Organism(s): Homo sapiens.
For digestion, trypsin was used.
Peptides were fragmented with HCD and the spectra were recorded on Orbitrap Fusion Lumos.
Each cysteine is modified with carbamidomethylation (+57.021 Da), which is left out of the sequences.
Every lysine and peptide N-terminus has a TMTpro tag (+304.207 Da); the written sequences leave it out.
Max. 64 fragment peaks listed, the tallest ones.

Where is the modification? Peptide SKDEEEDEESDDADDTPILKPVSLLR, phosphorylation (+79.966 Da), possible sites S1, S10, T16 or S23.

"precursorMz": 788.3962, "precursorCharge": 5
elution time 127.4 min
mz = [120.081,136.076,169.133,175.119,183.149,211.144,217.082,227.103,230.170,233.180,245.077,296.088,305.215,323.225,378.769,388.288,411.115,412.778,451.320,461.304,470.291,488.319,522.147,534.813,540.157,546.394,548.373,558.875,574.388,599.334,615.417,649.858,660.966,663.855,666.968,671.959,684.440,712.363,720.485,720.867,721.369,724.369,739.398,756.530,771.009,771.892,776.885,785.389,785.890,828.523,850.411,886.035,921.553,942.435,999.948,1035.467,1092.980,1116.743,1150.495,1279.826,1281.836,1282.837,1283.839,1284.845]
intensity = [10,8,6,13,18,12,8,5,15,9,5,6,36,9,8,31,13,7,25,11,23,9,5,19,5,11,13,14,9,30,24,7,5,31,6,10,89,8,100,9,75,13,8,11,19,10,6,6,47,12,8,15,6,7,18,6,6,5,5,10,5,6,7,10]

The modification must be on S10, not on T16, to fit y11 2+ at 771.009, y12 2+ at 828.523 and y13 2+ at 886.035. The observation of b6 2+ at 663.855, b7 2+ at 721.369 and b8 2+ at 785.890 is consistent with S10 and inconsistent with S1. A modification at S10 accounts for y8 2+ at 615.417, y6 at 684.440 and y10 2+ at 720.485, whereas one at S23 does not. The answer is S10, corresponding to SKDEEEDEES[Phospho]DDADDTPILKPVSLLR.

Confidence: 0.99
Marked peaks:
m/z 720.485: y10 2+
m/z 684.440: y6
m/z 721.369: b7 2+
m/z 785.890: b8 2+
m/z 305.215: tag ion
m/z 663.855: b6 2+
m/z 599.334: b5 2+
m/z 615.417: y8 2+
m/z 470.291: b3 2+
m/z 534.813: b4 2+
m/z 771.009: y11 2+
m/z 183.149: internal-PI-CO
m/z 999.948: b12-H3PO4 2+
m/z 886.035: y13 2+
m/z 558.875: y7 2+
m/z 175.119: y1
m/z 828.523: y12 2+
m/z 211.144: internal-PI
m/z 756.530: internal-PILK
m/z 546.394: internal-LK
m/z 671.959: y9 2+
m/z 488.319: y4
m/z 712.363: b7-H2O 2+
m/z 850.411: b9 2+
m/z 217.082: internal-DT
m/z 942.435: b11-H3PO4 2+
m/z 412.778: b2 2+
m/z 776.885: b8-H2O 2+
m/z 921.553: y14 2+
m/z 1092.980: b14-H3PO4 2+
m/z 1035.467: b13-H3PO4 2+
m/z 245.077: internal-DE
m/z 1150.495: b15-H3PO4 2+
m/z 1116.743: y7